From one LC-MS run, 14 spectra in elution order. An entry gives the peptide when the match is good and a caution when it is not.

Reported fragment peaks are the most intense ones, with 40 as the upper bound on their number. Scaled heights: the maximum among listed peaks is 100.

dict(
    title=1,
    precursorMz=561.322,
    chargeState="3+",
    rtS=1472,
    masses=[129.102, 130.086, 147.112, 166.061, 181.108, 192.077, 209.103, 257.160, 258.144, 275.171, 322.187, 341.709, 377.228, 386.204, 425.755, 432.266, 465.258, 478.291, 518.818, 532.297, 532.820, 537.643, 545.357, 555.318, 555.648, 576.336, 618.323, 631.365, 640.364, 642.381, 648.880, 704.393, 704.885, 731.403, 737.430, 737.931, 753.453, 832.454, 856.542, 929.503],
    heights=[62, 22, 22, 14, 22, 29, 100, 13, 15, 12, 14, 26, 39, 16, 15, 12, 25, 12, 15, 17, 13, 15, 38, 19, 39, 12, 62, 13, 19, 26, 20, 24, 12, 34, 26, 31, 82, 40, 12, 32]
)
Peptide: AHIRFKPTLSQQQK
Posterior probability: 99%
Residues the ladder does not order: F5-K6
Labelled peaks: 147.11 = y1+; 275.17 = y2+; 618.32 = y5+; 731.40 = y6+; 832.45 = y7+; 929.50 = y8+; 465.26 = y8++; 737.43 = y12++; 537.64 = y13+++; 209.10 = b2+; 322.19 = b3+; 478.29 = b4+; 753.45 = b6+; 377.23 = b6++; 425.76 = b7++; 532.82 = b9++; 576.34 = b10++; 640.36 = b11++; 704.39 = b12++; 129.10 = y1-H2O+; 130.09 = y1-NH3+; 257.16 = y2-H2O+; 258.14 = y2-NH3+; 386.20 = y3-NH3+; 631.37 = b11-H2O++; 181.11 = a2+; 555.32 = prec-H2O+++; 555.65 = prec-NH3+++; 545.36 = int. IRFK; 737.93 = y12++ isotope

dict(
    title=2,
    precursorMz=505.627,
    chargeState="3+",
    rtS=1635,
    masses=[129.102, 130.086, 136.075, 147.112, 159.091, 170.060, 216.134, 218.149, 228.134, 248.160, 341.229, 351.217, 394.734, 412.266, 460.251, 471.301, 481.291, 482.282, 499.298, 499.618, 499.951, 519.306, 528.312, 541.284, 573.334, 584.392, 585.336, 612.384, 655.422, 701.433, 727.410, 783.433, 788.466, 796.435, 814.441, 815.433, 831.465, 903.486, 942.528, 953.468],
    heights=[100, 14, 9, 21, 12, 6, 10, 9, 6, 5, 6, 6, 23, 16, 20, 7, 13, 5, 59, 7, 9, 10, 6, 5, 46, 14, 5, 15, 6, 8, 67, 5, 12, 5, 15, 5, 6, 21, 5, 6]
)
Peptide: RALASIDSKLNQAK
Posterior probability: 99%
Residues the ladder does not order: R1-L3
Labelled peaks: 147.11 = y1+; 218.15 = y2+; 460.25 = y4+; 573.33 = y5+; 701.43 = y6+; 351.22 = y6++; 788.47 = y7+; 394.73 = y7++; 903.49 = y8+; 341.23 = b3+; 412.27 = b4+; 499.30 = b5+; 612.38 = b6+; 727.41 = b7+; 814.44 = b8+; 942.53 = b9+; 528.31 = b10++; 585.34 = b11++; 129.10 = y1-H2O+; 130.09 = y1-NH3+; 481.29 = b5-H2O+; 796.44 = b8-H2O+; 519.31 = b10-H2O++; 471.30 = a5+; 499.62 = prec-H2O+++; 499.95 = prec-NH3+++; 216.13 = int. SK; 228.13 = int. LN

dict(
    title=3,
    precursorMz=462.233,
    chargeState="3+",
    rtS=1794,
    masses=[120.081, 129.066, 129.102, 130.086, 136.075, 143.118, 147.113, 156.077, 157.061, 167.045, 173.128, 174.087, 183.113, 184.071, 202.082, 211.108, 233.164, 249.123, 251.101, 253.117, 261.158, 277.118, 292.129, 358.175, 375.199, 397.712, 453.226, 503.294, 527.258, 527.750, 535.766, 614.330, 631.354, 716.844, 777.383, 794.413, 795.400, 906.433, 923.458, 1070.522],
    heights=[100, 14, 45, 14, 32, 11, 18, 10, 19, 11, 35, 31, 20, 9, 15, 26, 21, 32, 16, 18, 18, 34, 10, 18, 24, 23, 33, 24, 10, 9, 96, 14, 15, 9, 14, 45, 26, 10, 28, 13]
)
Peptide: NSLFEYQKNNK
Posterior probability: 99%
Residues the ladder does not order: N1-S2
Labelled peaks: 147.11 = y1+; 261.16 = y2+; 375.20 = y3+; 503.29 = y4+; 631.35 = y5+; 794.41 = y6+; 397.71 = y6++; 923.46 = y7+; 1070.52 = y8+; 535.77 = y8++; 202.08 = b2+; 129.10 = y1-H2O+; 130.09 = y1-NH3+; 358.18 = y3-NH3+; 614.33 = y5-NH3+; 777.38 = y6-NH3+; 906.43 = y7-NH3+; 453.23 = y7-H2O++; 527.26 = y8-NH3++; 184.07 = b2-H2O+; 174.09 = a2+; 249.12 = int. FE-CO; 277.12 = int. FE; 292.13 = int. YQ; 120.08 = imm F; 136.08 = imm Y

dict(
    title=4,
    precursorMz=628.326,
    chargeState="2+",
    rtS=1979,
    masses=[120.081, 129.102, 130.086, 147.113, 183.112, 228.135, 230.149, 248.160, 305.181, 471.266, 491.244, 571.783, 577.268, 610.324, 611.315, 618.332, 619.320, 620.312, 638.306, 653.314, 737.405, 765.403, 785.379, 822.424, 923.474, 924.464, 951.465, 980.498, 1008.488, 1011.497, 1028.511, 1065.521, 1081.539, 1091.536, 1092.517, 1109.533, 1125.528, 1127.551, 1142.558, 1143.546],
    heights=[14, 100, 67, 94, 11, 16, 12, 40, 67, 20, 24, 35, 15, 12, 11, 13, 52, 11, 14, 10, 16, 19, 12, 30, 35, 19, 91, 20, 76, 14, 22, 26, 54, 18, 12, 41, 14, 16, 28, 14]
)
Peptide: INSRFFGEGTK
Posterior probability: 99%
Residues the ladder does not order: S3-R4
Labelled peaks: 147.11 = y1+; 248.16 = y2+; 305.18 = y3+; 491.24 = y5+; 785.38 = y7+; 1028.51 = y9+; 1142.56 = y10+; 571.78 = y10++; 228.14 = b2+; 471.27 = b4+; 618.33 = b5+; 765.40 = b6+; 822.42 = b7+; 951.47 = b8+; 1008.49 = b9+; 1109.53 = b10+; 129.10 = y1-H2O+; 130.09 = y1-NH3+; 230.15 = y2-H2O+; 923.47 = y8-H2O+; 924.46 = y8-NH3+; 1011.50 = y9-NH3+; 1125.53 = y10-NH3+; 1092.52 = b10-NH3+; 737.41 = a6+; 980.50 = a9+; 1081.54 = a10+; 619.32 = prec-H2O++; 120.08 = imm F

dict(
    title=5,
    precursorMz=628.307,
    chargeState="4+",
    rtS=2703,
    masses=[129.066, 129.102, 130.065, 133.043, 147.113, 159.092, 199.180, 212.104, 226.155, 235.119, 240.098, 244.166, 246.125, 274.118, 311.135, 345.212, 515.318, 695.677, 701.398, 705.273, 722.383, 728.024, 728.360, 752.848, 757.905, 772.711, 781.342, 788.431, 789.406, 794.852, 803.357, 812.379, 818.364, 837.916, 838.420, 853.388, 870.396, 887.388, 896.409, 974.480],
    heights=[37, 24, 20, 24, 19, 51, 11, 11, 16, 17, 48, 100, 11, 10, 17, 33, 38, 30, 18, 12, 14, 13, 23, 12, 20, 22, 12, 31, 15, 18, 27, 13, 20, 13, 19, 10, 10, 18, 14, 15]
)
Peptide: EQAPHC[Carbamidomethyl]IC[Carbamidomethyl]ANGRQTVSWAVTPK
Posterior probability: 99%
Residues the ladder does not order: E1-A3, C6-I7, N10-V15, A18-V19
Labelled peaks: 147.11 = y1+; 244.17 = y2+; 345.21 = y3+; 515.32 = y5+; 701.40 = y6+; 788.43 = y7+; 722.38 = y13++; 757.91 = y14++; 837.92 = y15++; 974.48 = y17++; 695.68 = y18+++; 728.02 = y19+++; 129.10 = y1-H2O+; 226.16 = y2-H2O+; 240.10 = b2-H2O+; 311.14 = b3-H2O+; 705.27 = b6-H2O+; 818.36 = b7-H2O+; 803.36 = b14-H2O++; 853.39 = b15-NH3++; 896.41 = b16-H2O++; 235.12 = int. PH; 246.13 = int. SW-CO; 274.12 = int. SW; 133.04 = imm C(cam); 159.09 = imm W; 728.36 = y19+++ isotope; 838.42 = y15++ isotope

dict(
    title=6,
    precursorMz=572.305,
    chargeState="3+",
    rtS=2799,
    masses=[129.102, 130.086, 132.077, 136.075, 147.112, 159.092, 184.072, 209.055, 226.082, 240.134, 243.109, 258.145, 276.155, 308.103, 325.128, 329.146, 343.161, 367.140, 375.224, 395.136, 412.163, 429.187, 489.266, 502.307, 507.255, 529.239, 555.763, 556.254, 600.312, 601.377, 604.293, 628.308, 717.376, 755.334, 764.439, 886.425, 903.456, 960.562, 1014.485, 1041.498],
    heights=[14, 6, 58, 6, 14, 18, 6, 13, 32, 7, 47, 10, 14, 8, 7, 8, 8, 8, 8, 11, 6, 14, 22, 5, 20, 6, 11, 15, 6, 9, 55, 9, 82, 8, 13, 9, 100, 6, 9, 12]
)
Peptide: [Gln->pyro-Glu]-QKWEAEPVYVQRAK
Posterior probability: 90%
Residues the ladder does not order: Q1-K2, W3-E6, P7-V8, Q11-A13
Labelled peaks: 147.11 = y1+; 502.31 = y4+; 601.38 = y5+; 764.44 = y6+; 960.56 = y8+; 240.13 = b2+; 755.33 = b6+; 129.10 = y1-H2O+; 130.09 = y1-NH3+; 136.08 = imm Y; 159.09 = imm W

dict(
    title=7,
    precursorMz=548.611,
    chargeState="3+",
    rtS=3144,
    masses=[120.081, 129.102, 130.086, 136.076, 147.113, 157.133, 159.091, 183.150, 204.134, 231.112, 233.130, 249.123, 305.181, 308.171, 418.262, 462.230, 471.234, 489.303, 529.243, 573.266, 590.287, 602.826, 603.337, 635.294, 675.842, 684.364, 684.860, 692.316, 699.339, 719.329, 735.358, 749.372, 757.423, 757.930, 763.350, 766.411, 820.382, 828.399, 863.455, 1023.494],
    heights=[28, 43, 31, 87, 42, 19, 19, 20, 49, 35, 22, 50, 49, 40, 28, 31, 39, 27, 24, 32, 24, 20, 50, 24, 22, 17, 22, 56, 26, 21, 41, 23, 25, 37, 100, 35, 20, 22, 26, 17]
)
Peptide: EFYGRGAPYNALTGK
Posterior probability: 99%
Residues the ladder does not order: E1-F2, G4-A7
Labelled peaks: 147.11 = y1+; 204.13 = y2+; 305.18 = y3+; 418.26 = y4+; 489.30 = y5+; 603.34 = y6+; 766.41 = y7+; 863.46 = y8+; 602.83 = y12++; 684.36 = y13++; 749.37 = b14++; 129.10 = y1-H2O+; 130.09 = y1-NH3+; 675.84 = y13-NH3++; 635.29 = b5-H2O+; 692.32 = b6-H2O+; 763.35 = b7-H2O+; 249.12 = a2+; 120.08 = imm F; 136.08 = imm Y; 684.86 = y13++ isotope

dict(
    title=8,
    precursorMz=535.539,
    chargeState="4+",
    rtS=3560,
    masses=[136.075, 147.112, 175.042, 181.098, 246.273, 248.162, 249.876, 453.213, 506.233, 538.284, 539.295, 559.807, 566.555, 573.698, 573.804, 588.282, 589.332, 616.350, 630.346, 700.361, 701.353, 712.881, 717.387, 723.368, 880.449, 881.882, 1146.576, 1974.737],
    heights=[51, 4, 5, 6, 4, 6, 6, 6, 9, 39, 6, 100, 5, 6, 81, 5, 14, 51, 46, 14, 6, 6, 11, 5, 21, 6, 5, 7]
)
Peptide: RDAYVSRLNAIYQNNLTK
Posterior probability: 90%
Residues the ladder does not order: R1-Y4, V5-N9, N14-L16
Labelled peaks: 147.11 = y1+; 248.16 = y2+; 589.33 = y5+; 717.39 = y6+; 880.45 = y7+; 506.23 = b4+; 538.28 = b9++; 573.80 = b10++; 630.35 = b11++; 700.36 = y6-NH3+; 588.28 = b5-NH3+; 136.08 = imm Y

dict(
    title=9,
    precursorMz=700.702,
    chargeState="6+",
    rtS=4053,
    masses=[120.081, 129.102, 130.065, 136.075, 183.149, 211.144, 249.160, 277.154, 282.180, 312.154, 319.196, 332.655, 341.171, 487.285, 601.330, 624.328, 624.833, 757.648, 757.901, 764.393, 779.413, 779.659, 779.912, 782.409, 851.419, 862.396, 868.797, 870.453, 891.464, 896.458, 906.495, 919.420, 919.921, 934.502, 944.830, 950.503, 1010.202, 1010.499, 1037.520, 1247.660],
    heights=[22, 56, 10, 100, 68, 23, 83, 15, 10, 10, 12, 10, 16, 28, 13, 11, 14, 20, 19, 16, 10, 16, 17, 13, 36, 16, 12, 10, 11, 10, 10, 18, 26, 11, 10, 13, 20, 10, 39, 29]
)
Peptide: LYPIANGNNQSPVDIKTSETKHDTSLKPISVSYNPATAK
Posterior probability: 60%
Also possible: another sequence or form (40%)
Labelled peaks: 319.20 = y3+; 601.33 = y6+; 764.39 = y7+; 851.42 = y8+; 950.50 = y9+; 1037.52 = y10+; 1247.66 = y12+; 624.33 = y12++; 277.15 = b2+; 487.29 = b4+; 129.10 = y1-H2O+; 249.16 = a2+; 183.15 = int. PI-CO; 211.14 = int. PI; 282.18 = int. PIA; 312.15 = int. PVD; 136.08 = imm Y; 624.83 = y12++ isotope

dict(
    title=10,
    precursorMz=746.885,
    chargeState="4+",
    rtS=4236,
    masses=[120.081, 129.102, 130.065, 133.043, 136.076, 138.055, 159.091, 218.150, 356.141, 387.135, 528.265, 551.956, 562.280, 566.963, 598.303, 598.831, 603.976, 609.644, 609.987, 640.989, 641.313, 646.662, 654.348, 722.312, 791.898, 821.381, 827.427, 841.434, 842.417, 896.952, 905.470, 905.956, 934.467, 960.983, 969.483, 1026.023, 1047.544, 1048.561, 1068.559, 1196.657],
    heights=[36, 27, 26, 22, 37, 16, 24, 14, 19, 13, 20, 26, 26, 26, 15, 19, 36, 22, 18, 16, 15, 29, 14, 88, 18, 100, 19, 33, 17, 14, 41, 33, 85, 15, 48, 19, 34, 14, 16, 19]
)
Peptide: [Acetyl]-AQKRPAC[Carbamidomethyl]TLKPEC[Carbamidomethyl]VQQLLVC[Carbamidomethyl]SQEAK
Posterior probability: 85%
Also possible: another sequence or form (15%)
Residues the ladder does not order: A1-L9, P11-C13, S21-E23, A24-K25
Labelled peaks: 218.15 = y2+; 562.28 = y5+; 722.31 = y6+; 821.38 = y7+; 934.47 = y8+; 1047.54 = y9+; 1068.56 = b9+; 1196.66 = b10+; 598.83 = b10++; 791.90 = b13++; 528.27 = b13+++; 841.43 = b14++; 905.47 = b15++; 603.98 = b15+++; 969.48 = b16++; 646.66 = b16+++; 1026.02 = b17++; 129.10 = y1-H2O+; 896.95 = b15-NH3++; 960.98 = b16-NH3++; 387.14 = int. PEC[Carbamidomethyl]; 133.04 = imm C(cam)

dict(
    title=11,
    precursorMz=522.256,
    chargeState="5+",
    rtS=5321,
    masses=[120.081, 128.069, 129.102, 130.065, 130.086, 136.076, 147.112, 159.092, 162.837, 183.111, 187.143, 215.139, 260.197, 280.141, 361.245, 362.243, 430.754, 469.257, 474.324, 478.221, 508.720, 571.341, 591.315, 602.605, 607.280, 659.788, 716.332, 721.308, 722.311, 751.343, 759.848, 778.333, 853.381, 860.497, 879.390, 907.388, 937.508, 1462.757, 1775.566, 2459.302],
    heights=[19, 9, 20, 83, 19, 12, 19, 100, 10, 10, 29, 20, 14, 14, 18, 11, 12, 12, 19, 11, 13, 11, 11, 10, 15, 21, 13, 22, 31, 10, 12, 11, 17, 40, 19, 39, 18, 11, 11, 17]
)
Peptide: SRFTDDDKTDHLSWEWNLTIK
Posterior probability: 90%
Residues the ladder does not order: S1-D5, D7-H11, W14-N17
Labelled peaks: 147.11 = y1+; 260.20 = y2+; 361.25 = y3+; 474.32 = y4+; 607.28 = b5+; 722.31 = b6+; 659.79 = b11++; 716.33 = b12++; 759.85 = b13++; 129.10 = y1-H2O+; 130.09 = y1-NH3+; 571.34 = y5-NH3+; 751.34 = b13-NH3++; 120.08 = imm F; 159.09 = imm W

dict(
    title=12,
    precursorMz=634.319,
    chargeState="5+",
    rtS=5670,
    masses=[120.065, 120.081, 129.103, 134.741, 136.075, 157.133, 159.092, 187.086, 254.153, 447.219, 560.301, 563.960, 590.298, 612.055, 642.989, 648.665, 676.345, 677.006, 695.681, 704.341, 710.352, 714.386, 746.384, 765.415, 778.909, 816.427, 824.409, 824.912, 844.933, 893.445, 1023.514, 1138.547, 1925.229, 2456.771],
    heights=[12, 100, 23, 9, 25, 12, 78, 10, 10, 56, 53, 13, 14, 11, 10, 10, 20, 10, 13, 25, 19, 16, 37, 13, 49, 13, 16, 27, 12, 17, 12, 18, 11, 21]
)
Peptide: KNWIQYKEGFGHLSPTGTTEFWLGNEK
Posterior probability: 90%
Residues the ladder does not order: K1-G11, H12-S14, P15-G17, T18-E20, G24-K27
Labelled peaks: 447.22 = y4+; 560.30 = y5+; 746.38 = y6+; 893.45 = y7+; 676.35 = b11++; 844.93 = b14++; 648.67 = b17+++; 129.10 = y1-H2O+; 187.09 = y3-NH3++; 120.08 = imm F; 136.08 = imm Y; 159.09 = imm W

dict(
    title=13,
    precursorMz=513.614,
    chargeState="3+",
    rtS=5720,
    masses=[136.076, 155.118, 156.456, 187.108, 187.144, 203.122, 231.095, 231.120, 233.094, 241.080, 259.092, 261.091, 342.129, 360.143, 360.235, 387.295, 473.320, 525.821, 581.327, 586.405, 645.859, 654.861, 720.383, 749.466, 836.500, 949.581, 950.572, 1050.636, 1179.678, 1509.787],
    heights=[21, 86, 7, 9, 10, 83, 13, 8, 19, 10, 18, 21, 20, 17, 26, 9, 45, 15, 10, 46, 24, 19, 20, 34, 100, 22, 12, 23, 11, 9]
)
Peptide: VMEETLSYLLGRK
Posterior probability: 99%
Residues the ladder does not order: G11-K13
Labelled peaks: 360.24 = y3+; 473.32 = y4+; 586.41 = y5+; 749.47 = y6+; 836.50 = y7+; 949.58 = y8+; 1050.64 = y9+; 525.82 = y9++; 1179.68 = y10+; 654.86 = y11++; 720.38 = y12++; 231.12 = b2+; 645.86 = y11-H2O++; 203.12 = a2+; 233.09 = int. ME-CO; 241.08 = int. EE-H2O; 259.09 = int. EE; 261.09 = int. ME; 342.13 = int. EET-H2O; 360.14 = int. EET; 136.08 = imm Y

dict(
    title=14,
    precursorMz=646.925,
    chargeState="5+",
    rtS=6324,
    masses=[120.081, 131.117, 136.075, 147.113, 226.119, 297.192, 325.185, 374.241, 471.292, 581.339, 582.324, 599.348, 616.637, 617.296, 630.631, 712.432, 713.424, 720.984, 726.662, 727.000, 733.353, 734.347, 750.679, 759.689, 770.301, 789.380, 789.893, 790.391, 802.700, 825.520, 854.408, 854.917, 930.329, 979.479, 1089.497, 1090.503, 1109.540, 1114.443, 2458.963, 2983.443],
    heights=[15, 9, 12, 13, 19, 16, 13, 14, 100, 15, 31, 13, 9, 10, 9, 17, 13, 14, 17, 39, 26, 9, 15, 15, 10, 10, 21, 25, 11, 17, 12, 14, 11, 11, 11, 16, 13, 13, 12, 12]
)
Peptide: VSHSEDDC[Carbamidomethyl]LAFKVHQYFNVELIQPGAVK
Posterior probability: 90%
Residues the ladder does not order: V1-D7, L9-A10, F11-N18, G25-V27
Labelled peaks: 147.11 = y1+; 374.24 = y4+; 471.29 = y5+; 599.35 = y6+; 712.43 = y7+; 825.52 = y8+; 770.30 = b7+; 930.33 = b8+; 1114.44 = b10+; 1089.50 = b18++; 726.66 = b18+++; 759.69 = b19+++; 802.70 = b20+++; 582.32 = y6-NH3+; 226.12 = int. QP; 325.19 = int. PGAV; 120.08 = imm F; 136.08 = imm Y; 727.00 = b18+++ isotope

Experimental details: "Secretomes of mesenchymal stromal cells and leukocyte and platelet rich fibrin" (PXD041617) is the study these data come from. Sample source (organism): Homo sapiens. Sample details: material: L-PRF conditioned medium; extract: conditioned medium, 3 kDa ultrafiltration. Digestion was done with trypsin. Mass spectrometer LTQ Orbitrap Elite, fragmentation HCD.